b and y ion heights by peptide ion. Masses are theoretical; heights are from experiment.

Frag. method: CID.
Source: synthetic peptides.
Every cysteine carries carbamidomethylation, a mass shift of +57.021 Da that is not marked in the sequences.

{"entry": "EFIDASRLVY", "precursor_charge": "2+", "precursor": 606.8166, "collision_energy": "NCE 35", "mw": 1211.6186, "mz_array": [182.081, 277.118, 281.150, 319.187, 390.202, 394.234, 410.203, 412.219, 466.745, 468.761, 505.229, 516.280, 542.295, 550.335, 576.266, 637.367, 663.298, 708.404, 819.400, 823.431, 932.484, 936.515, 1031.552, 1083.583], "intensity_array": [13, 5, 12, 1, 2, 2, 4, 1, 47, 2, 2, 100, 1, 4, 4, 9, 1, 5, 8, 12, 42, 7, 35, 1], "label": ["y1", "b2", "y2", "y5(2+)", "b3", "y3", "b7(2+)", "y7(2+)", "b8(2+)", "y8(2+)", "b4", "b9(2+)", "y9(2+)", "y4", "b5", "y5", "b6", "y6", "b7", "y7", "b8", "y8", "b9", "y9"]}

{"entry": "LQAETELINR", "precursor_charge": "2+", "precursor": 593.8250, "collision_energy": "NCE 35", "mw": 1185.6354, "mz_array": [175.119, 242.150, 289.162, 313.187, 373.214, 402.246, 442.230, 473.254, 515.330, 537.283, 543.277, 644.373, 672.320, 745.420, 785.404, 874.463, 898.488, 945.500, 1012.531, 1073.559], "intensity_array": [1, 25, 12, 8, 1, 12, 7, 1, 11, 11, 5, 11, 5, 23, 6, 19, 9, 100, 2, 1], "label": ["y1", "b2", "y2", "b3", "y6(2+)", "y3", "b4", "y8(2+)", "y4", "y9(2+)", "b5", "y5", "b6", "y6", "b7", "y7", "b8", "y8", "b9", "y9"]}

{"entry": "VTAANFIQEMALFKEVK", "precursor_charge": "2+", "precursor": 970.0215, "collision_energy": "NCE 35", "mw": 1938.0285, "mz_array": [272.160, 343.198, 375.224, 457.241, 483.278, 503.319, 604.309, 650.387, 668.371, 717.393, 741.905, 763.471, 782.913, 798.926, 834.445, 834.508, 845.452, 847.435, 869.963, 896.969, 920.487, 965.549, 974.494, 1094.591, 1105.535, 1176.572, 1222.650, 1289.656, 1335.734, 1436.724, 1482.802, 1564.819, 1596.845, 1667.883, 1693.862, 1738.920, 1792.930], "intensity_array": [1, 5, 17, 7, 2, 33, 15, 50, 4, 11, 6, 42, 4, 38, 100, 100, 8, 17, 80, 6, 30, 1, 2, 56, 9, 12, 100, 13, 83, 13, 33, 2, 25, 3, 22, 3, 13], "label": ["b3", "b4", "y3", "b5", "y8(2+)", "y4", "b6", "y5", "y11(2+)", "b7", "y12(2+)", "y6", "b14(2+)", "y13(2+)", "y14(2+)", "y7", "b8", "b15(2+)", "y15(2+)", "b16(2+)", "y16(2+)", "y8", "b9", "y9", "b10", "b11", "y10", "b12", "y11", "b13", "y12", "b14", "y13", "y14", "b15", "y15", "b16"]}

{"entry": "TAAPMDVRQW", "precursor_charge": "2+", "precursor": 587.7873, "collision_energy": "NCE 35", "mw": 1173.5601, "mz_array": [173.092, 205.097, 244.129, 333.156, 341.182, 352.180, 417.700, 466.226, 472.222, 485.742, 489.257, 501.745, 537.263, 588.325, 686.318, 703.352, 834.393, 842.419, 931.445, 970.477, 1002.483, 1073.520], "intensity_array": [3, 5, 8, 2, 1, 2, 1, 100, 4, 7, 10, 66, 2, 1, 4, 5, 3, 4, 34, 6, 5, 1], "label": ["b2", "y1", "b3", "y2", "b4", "y5(2+)", "y6(2+)", "y7(2+)", "b5", "b9(2+)", "y3", "y8(2+)", "y9(2+)", "y4", "b7", "y5", "y6", "b8", "y7", "b9", "y8", "y9"]}